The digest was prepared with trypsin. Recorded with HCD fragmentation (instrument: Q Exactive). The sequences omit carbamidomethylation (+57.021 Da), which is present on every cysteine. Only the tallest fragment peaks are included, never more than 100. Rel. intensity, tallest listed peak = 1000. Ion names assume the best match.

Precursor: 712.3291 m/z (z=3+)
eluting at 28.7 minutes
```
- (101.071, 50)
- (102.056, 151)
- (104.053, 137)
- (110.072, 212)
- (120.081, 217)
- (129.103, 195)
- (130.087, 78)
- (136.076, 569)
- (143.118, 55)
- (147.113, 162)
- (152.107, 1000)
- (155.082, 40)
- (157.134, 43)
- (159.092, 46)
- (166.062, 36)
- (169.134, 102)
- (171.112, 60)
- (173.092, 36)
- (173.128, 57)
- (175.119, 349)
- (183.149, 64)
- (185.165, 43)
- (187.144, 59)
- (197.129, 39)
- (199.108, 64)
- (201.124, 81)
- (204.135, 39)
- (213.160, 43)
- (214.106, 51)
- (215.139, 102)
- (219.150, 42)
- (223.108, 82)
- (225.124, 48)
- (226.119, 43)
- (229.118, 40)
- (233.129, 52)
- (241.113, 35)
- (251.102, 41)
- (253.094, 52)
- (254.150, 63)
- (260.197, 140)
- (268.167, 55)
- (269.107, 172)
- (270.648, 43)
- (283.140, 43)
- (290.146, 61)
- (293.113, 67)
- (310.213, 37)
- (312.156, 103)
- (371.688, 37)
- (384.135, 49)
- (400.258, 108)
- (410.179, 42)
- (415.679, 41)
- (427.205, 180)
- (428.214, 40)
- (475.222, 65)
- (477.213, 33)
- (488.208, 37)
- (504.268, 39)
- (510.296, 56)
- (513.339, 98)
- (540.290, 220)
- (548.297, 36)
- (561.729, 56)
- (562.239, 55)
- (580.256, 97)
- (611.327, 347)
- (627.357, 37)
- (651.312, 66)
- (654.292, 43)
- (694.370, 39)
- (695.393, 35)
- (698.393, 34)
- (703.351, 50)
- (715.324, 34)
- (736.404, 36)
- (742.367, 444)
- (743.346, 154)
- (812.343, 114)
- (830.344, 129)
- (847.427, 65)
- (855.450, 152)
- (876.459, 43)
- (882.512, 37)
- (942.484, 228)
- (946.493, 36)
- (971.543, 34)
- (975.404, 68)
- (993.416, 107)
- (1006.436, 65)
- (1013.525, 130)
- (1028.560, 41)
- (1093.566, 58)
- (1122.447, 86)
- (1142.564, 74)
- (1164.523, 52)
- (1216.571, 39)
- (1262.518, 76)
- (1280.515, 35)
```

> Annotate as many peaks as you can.
  102.06 imm(E)
  104.05 imm(M)
  110.07 imm(H)
  136.08 imm(Y)
  173.13 internal SL-CO
  175.12 y1
  201.12 internal SL
  214.11 y3²⁺
  223.11 internal YS-CO
  241.11 a2
  251.10 internal YS
  253.09 internal HD
  269.11 b2
  270.65 y4²⁺
  290.15 y2
  293.11 internal YE
  312.16 internal DK[Crotonyl]
  371.69 y6²⁺
  384.14 b3
  410.18 y3-NH3
  415.68 b6²⁺
  427.21 y3
  475.22 internal DK[Crotonyl]Y
  488.21 b7-H2O²⁺
  540.29 y4
  561.73 b8²⁺
  562.24 b4-H2O
  580.26 b4
  611.33 y5
  742.37 y6
  812.34 b6-H2O
  830.34 b6
  855.45 y7
  942.48 y8
  975.40 b7-H2O
  993.42 b7
  1013.53 y9
  1122.45 b8
  1142.56 y10
  1262.52 b10-H2O
  1280.52 b10

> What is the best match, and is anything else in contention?
MHDK[Crotonyl]YSYEASLMALHDR
How sure: fairly confident
Runners-up: none in contention

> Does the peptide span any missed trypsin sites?
None were missed.

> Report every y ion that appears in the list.
y1, y2, y3, y4, y5, y6, y7, y8, y9 and y10.

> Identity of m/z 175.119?
Assignment for m/z 175.119: y1, i.e. the last residue (R), charge 1+.